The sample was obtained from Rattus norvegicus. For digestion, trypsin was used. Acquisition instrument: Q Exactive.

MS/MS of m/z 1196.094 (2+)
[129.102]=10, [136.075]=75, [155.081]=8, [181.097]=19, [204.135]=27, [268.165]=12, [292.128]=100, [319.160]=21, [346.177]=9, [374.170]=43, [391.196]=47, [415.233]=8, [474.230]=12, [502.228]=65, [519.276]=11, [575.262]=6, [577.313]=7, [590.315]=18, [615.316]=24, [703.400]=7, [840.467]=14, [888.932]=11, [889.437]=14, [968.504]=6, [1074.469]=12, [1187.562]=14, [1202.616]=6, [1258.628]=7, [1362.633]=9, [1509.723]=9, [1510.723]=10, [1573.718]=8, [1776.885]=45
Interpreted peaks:
y2 +GK: 204.135
y3 +D: 319.160
y5 +SI: 519.276
y6 +A: 590.315
y7 +I: 703.400
y8 +H: 840.467
y9 +Q: 968.504
y11 +YA: 1202.616
y12 +C[Carbamidomethyl]: 1362.633
y13 +F: 1509.723
y16 +PGL: 1776.885
y16(2+): 888.932
b3 +[Gln->pyro-Glu]-QVY: 374.170
b4 +Q: 502.228
b5 +L: 615.316
y1-H2O: 129.102
a3: 346.177
precursor-NH3(2+): 1187.562
int. PG: 155.081
int. LPG: 268.165
int. YQ: 292.128
int. VYQ: 391.196
int. PGLF: 415.233
int. PGLFC[Carbamidomethyl]: 575.262
immonium Y: 136.075
y16(2+) 13C: 889.437
y13 13C: 1510.723
Likeliest peptide: [Gln->pyro-Glu]-QVYQLPGLFC[Carbamidomethyl]YAQHIASIDGK - very strong, 99%
Elemental formula: C110H163N27O31S | Calculated monoisotopic mass: 2390.1729 Da | Bonds covered: 13 of 20 | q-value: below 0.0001